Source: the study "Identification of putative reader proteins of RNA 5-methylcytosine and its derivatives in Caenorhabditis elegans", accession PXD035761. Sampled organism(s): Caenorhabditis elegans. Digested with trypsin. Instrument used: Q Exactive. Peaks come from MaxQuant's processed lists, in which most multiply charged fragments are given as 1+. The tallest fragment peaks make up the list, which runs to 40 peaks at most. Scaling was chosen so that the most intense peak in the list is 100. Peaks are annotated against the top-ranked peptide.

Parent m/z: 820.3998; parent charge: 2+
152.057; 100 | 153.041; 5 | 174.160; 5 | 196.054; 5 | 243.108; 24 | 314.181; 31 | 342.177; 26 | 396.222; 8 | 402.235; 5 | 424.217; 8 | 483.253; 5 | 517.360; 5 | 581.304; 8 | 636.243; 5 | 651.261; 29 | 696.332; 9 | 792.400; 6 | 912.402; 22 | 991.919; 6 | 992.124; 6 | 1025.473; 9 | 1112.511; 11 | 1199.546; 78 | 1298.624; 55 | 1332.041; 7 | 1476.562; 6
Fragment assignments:
581.304	y5
696.332	y6 +D
912.402	y8 +TD
1025.473	y9 +I
1112.511	y10 +S
1199.546	y11 +S
1298.624	y12 +V
243.108	b3 +AGN
342.177	b4 +V
314.181	y3-NH3
424.217	b5-NH3
Leading candidate: AGNVVSSITDDSYGVR
Reliability: very strong
Modified residues: none; Chemical formula: C68H110N20O27; Calculated monoisotopic mass: 1638.7849 Da; Share of listed intensity explained: 58%; Backbone bonds with an ion: 8 of 15; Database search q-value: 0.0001; Observed mass: 1638.785 Da